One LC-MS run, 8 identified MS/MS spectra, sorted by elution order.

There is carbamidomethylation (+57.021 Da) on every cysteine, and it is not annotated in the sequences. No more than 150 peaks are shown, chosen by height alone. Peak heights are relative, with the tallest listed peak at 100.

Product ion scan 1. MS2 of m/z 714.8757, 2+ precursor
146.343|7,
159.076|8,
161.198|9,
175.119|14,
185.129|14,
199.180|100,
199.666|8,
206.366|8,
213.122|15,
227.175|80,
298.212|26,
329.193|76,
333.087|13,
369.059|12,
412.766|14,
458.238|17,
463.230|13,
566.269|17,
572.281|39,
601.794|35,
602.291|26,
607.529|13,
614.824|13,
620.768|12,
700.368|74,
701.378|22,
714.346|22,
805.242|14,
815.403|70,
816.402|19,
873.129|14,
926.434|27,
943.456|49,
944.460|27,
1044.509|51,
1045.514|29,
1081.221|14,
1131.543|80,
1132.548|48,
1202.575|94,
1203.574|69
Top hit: LLASTQDKNEGPR - 99%
Peak identities:
ion	m/z
y1	175.119
y3	329.193
y4	458.238
y5	572.281
y6	700.368
y7	815.403
y8	943.456
y9	1044.509
y10	1131.543
y10++	566.269
y11	1202.575
y11++	601.794
b2	227.175
b3	298.212
y8-NH3	926.434
y8-H2O++	463.230
a2	199.180
internal AS	159.076
internal LA	185.129
y11++ 13C	602.291
y7 13C	816.402
y8 13C	944.460
y9 13C	1045.514
y10 13C	1132.548
y11 13C	1203.574

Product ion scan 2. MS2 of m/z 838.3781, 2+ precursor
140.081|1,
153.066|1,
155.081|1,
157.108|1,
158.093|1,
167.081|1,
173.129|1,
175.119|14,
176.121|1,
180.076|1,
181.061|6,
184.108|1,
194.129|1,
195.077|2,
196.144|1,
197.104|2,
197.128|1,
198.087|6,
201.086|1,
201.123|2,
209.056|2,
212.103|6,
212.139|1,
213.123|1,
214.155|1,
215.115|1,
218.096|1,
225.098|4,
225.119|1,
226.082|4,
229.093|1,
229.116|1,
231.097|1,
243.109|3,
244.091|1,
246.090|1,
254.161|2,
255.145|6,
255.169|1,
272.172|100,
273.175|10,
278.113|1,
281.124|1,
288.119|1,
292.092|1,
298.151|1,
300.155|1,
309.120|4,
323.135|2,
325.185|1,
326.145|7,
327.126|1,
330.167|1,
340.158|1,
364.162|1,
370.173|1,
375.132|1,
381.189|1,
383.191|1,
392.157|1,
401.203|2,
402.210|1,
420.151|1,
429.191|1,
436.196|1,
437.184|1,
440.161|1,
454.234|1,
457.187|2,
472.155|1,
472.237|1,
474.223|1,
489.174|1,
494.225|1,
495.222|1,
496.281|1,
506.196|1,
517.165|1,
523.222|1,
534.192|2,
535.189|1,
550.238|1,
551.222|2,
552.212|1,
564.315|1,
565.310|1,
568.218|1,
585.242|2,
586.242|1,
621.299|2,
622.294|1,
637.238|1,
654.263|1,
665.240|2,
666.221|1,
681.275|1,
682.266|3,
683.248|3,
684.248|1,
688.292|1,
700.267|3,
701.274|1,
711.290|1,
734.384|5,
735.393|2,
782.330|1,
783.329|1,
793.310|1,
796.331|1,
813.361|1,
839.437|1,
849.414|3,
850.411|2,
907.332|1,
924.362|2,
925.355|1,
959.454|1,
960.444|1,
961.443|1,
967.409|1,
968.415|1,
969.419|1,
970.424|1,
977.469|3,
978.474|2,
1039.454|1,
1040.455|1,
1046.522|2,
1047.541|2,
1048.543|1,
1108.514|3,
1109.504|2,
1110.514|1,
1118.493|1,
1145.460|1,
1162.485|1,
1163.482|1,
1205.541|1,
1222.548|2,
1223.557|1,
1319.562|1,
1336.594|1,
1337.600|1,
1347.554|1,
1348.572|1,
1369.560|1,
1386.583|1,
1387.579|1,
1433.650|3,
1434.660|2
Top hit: QNPNNMQDLFSDPR - 99%
Peak identities:
ion	m/z
y1	175.119
y2	272.172
y5	621.299
y6	734.384
y7	849.414
y8	977.469
y9	1108.514
y10	1222.548
y11	1336.594
y12	1433.650
b2	243.109
b3	340.158
y1-H2O	157.108
y1-NH3	158.093
y2-H2O	254.161
y2-NH3	255.145
y3-NH3	370.173
y8-H2O	959.454
y8-NH3	960.444
y11-NH3	1319.562
b2-H2O	225.098
b2-NH3	226.082
b3-NH3	323.135
b4-H2O	436.196
b5-H2O	550.238
b5-NH3	551.222
b6-H2O	681.275
b6-NH3	682.266
b8-H2O	924.362
b12-H2O	1386.583
a2	215.115
internal NP-CO	184.108
internal NP	212.103
internal NM-CO	218.096
internal NN	229.093
internal QD	244.091
internal NM	246.090
internal NPN	326.145
internal MQD	375.132
internal PNNM	457.187
internal NMQD	489.174
internal PNNMQ	585.242
y1 13C	176.121
y2 13C	273.175
internal PNNMQ 13C	586.242
y6 13C	735.393
y7 13C	850.411
y8-NH3 13C	961.443
y8 13C	978.474
y10 13C	1223.557
y11 13C	1337.600
b12-H2O 13C	1387.579
y12 13C	1434.660

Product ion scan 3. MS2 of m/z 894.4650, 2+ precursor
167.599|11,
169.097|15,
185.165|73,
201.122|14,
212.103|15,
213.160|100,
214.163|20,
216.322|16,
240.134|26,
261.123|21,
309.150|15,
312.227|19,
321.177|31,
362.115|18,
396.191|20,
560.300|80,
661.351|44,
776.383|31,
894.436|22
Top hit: IVVLNDMNLDTPAASSK - 90%
Peak identities:
ion	m/z
y3	321.177
y6	560.300
y7	661.351
y8	776.383
b2	213.160
b3	312.227
a2	185.165
internal PA	169.097
internal PAA	240.134
b2 13C	214.163

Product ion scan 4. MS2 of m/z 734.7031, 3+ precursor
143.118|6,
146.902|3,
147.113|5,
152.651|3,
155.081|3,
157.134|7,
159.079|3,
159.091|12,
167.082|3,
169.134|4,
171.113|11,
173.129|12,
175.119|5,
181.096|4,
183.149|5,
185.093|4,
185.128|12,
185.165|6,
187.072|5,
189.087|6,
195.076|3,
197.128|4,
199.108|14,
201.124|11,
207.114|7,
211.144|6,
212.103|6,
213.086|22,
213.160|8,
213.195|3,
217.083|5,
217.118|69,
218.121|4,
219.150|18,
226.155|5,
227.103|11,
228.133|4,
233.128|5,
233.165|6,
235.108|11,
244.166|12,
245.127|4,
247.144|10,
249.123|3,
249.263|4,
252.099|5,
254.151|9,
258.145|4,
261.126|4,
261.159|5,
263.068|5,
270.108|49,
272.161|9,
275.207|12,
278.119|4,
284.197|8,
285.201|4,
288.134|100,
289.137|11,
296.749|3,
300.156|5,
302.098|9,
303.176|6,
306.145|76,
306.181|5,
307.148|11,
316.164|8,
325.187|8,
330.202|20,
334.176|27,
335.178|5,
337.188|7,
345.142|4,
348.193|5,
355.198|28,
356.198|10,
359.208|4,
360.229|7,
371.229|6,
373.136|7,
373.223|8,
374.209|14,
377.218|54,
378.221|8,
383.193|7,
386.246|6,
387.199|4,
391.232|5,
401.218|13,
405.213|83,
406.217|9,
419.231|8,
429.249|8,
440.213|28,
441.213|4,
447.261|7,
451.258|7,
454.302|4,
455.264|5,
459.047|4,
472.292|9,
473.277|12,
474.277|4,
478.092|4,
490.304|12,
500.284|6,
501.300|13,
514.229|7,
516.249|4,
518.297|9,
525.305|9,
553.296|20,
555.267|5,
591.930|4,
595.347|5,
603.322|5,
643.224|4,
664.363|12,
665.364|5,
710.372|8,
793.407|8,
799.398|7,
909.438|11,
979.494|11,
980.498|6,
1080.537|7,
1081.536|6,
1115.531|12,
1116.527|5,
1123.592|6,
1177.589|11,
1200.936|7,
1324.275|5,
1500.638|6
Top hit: [Gln->pyro-Glu]-QELKLDDTVPTWEYPEKK - 90%
Peak identities:
ion	m/z
y1	147.113
y2	275.207
y4	501.300
y5	664.363
y6	793.407
y7	979.494
y8	1080.537
y9	1177.589
b5	595.347
b6	710.372
a2	213.086
Imm-W	159.091
y5 13C	665.364
y7 13C	980.498
y8 13C	1081.536

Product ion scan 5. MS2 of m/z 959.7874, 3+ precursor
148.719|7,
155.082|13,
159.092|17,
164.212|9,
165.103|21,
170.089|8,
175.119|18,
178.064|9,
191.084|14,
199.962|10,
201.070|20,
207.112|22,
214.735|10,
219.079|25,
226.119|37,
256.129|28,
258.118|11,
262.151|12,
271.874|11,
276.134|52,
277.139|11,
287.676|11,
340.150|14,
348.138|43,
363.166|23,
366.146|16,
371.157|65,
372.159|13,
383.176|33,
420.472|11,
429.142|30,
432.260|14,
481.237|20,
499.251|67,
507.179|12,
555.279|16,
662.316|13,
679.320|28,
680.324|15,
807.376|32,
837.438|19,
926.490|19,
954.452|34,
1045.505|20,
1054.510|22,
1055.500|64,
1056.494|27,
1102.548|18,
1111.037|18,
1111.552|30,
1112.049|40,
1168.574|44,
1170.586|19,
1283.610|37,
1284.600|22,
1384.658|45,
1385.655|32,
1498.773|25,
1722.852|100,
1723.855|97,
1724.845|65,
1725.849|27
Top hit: MSFQYPGTDKPQLTDITFQCSLGSR - 99%
Peak identities:
ion	m/z
y1	175.119
y2	262.151
y4	432.260
y6	679.320
y7	807.376
y8	954.452
y9	1055.500
y10	1168.574
y11	1283.610
y12	1384.658
y15	1722.852
y20++	1111.037
b2	219.079
b3	366.146
y20-NH3++	1102.548
b2-H2O	201.070
b3-H2O	348.138
a2	191.084
internal PG	155.082
internal PQ	226.119
internal PGT	256.129
internal FQ	276.134
internal SFQ	363.166
internal PGTD	371.157
internal PGTDK	499.251
internal PQLTD	555.279
internal FQ 13C	277.139
internal PGTD 13C	372.159
y6 13C	680.324
y12 13C	1385.655
y15 13C	1723.855
y15 13C2	1724.845
y15 13C3	1725.849

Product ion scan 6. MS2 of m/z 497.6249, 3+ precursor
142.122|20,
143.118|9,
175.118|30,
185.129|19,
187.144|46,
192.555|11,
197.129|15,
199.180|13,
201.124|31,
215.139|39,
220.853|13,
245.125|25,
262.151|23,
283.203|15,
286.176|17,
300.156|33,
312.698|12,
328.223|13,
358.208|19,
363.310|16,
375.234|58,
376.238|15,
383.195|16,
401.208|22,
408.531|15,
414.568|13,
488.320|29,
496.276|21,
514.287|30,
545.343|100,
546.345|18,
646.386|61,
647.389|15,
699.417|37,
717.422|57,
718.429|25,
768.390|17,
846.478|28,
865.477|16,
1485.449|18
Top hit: ITLADIFATGIISR - 99%
Peak identities:
ion	m/z
y1	175.118
y2	262.151
y3	375.234
y4	488.320
y5	545.343
y6	646.386
y7	717.422
b2	215.139
b3	328.223
b5	514.287
y2-NH3	245.125
y3-NH3	358.208
y7-H2O	699.417
y8-H2O	846.478
b2-H2O	197.129
a2	187.144
internal LA	185.129
internal IS	201.124
internal TLA	286.176
internal LAD	300.156
y3 13C	376.238
y5 13C	546.345
y6 13C	647.389
y7 13C	718.429

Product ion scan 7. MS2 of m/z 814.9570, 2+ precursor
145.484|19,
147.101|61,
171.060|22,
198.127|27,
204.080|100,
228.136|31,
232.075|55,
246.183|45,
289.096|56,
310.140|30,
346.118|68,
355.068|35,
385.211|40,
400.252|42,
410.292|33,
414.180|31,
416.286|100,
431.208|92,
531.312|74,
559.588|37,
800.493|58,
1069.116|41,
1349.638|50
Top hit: CAGGLSGLLGLVDGLVK - 90%
Peak identities:
ion	m/z
y2	246.183
y4	416.286
y5	531.312
y8	800.493
b2	232.075
b3	289.096
b4	346.118
a2	204.080
internal GGL	228.136
internal GLVD	385.211

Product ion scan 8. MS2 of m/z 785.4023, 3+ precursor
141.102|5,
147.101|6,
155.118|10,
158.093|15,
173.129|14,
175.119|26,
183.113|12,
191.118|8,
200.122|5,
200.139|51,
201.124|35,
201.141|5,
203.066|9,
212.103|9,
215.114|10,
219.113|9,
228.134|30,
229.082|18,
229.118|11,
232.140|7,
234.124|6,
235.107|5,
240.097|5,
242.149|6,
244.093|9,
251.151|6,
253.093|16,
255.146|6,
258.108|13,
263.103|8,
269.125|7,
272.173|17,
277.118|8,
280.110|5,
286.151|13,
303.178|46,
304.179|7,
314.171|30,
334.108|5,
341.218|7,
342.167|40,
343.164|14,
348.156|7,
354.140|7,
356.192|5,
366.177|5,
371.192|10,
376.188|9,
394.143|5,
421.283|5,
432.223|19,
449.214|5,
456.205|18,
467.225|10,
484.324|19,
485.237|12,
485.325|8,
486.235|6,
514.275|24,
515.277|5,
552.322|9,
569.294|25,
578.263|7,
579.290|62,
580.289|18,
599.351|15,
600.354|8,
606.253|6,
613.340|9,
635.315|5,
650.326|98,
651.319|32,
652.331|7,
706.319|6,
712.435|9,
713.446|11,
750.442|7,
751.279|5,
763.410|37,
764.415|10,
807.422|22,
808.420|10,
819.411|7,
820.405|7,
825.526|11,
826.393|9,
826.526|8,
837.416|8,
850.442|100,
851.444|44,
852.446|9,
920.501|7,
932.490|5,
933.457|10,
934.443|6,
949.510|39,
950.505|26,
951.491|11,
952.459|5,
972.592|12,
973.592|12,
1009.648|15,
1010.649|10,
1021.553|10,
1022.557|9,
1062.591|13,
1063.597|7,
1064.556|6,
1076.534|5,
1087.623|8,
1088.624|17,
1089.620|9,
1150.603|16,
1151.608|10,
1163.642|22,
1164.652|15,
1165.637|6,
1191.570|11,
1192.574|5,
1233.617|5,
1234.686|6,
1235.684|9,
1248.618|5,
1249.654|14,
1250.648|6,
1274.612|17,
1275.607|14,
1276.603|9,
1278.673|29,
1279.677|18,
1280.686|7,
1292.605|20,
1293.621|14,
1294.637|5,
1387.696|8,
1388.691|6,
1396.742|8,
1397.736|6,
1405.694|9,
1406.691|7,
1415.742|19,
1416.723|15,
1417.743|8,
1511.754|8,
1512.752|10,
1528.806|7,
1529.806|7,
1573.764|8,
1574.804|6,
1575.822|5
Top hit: [Acetyl]-ADINLQEIHDTLVSIAFEAGR - 99%
Peak identities:
ion	m/z
y1	175.119
y2	232.140
y3	303.178
y4	432.223
y5	579.290
y6	650.326
y7	763.410
y8	850.442
y9	949.510
y10	1062.591
y11	1163.642
y12	1278.673
y14	1528.806
b2	229.082
b3	342.167
b4	456.205
b5	569.294
b7	826.393
b9	1076.534
b10	1191.570
b11	1292.605
b12	1405.694
y1-NH3	158.093
y2-NH3	215.114
y3-NH3	286.151
y9-NH3	932.490
b11-H2O	1274.612
b12-H2O	1387.696
a3	314.171
internal SI-CO	173.129
internal SI-H2O	183.113
internal AF-CO	191.118
internal IN-CO	200.139
internal SI	201.124
internal AF	219.113
internal IN	228.134
internal DI	229.118
internal QE-H2O	240.097
internal LQ	242.149
internal IH	251.151
internal HD	253.093
internal QE	258.108
internal FE	277.118
internal INL	341.218
internal DIN	343.164
internal AFE	348.156
internal HDT	354.140
internal NLQ	356.192
internal IHD	366.177
internal LQE	371.192
internal IHDT	467.225
internal NLQE	485.237
internal IN-CO 13C	201.141
y3 13C	304.179
y5 13C	580.289
y7 13C	764.415
y8 13C	851.444
y8 13C2	852.446
y9 13C	950.505
y10 13C	1063.597
y11 13C	1164.652
b10 13C	1192.574
b11-H2O 13C	1275.607
b11-H2O 13C2	1276.603
y12 13C	1279.677
y12 13C2	1280.686
b12-H2O 13C	1388.691
b12 13C	1406.691
y14 13C	1529.806

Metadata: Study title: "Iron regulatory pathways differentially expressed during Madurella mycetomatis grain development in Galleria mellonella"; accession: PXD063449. The biological material was derived from Madurella mycetomatis. Sample details: strain: MM55; material: mycelia; treatment: iron limitation; time: 7 days; medium: iron-deplete yeast nitrogen base with glucose and glutamine, pH 6.5; extract: SDS lysate, FASP tryptic digest. The proteins were cleaved with trypsin. Acquisition details: instrument Q Exactive, fragmentation HCD.